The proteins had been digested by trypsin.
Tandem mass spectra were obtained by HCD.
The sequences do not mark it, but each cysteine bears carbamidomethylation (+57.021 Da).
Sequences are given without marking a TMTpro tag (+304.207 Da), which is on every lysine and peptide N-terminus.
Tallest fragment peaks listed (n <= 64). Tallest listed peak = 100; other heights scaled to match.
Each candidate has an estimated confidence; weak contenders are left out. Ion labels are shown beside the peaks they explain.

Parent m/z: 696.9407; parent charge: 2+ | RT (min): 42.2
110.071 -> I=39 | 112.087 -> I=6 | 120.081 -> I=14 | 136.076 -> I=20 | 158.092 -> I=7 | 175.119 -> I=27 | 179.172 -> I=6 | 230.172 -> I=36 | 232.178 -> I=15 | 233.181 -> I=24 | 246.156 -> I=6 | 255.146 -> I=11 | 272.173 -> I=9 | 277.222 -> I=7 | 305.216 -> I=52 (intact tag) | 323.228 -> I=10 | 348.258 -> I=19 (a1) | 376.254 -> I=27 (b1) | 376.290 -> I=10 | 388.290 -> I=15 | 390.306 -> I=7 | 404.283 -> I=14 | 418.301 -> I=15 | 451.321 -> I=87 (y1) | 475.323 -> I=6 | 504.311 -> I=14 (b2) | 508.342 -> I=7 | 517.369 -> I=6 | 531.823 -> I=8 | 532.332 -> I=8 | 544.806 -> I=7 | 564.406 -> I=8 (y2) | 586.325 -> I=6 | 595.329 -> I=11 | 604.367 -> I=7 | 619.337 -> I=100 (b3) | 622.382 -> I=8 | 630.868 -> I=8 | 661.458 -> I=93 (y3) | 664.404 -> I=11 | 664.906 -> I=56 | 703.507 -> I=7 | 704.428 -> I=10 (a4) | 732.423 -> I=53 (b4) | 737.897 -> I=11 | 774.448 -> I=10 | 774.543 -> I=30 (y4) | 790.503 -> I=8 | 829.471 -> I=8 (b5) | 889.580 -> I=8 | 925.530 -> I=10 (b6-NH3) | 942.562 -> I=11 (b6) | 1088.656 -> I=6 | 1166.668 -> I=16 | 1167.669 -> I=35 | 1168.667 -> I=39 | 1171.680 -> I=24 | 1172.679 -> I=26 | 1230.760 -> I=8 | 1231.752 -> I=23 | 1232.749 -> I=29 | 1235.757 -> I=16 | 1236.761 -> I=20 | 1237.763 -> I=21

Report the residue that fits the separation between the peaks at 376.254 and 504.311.
Peak-to-peak difference 128.057; matches glutamine (Q), residue mass 128.059.

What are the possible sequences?
AQDLPLK
Confidence: confident, 99%

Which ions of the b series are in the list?
b1, b2, b3, b4, b5 and b6.

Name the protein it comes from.
Extended synaptotagmin-1 (ESYT1, Q9BSJ8), residues 487 to 493.

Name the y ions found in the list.
y1, y2, y3 and y4.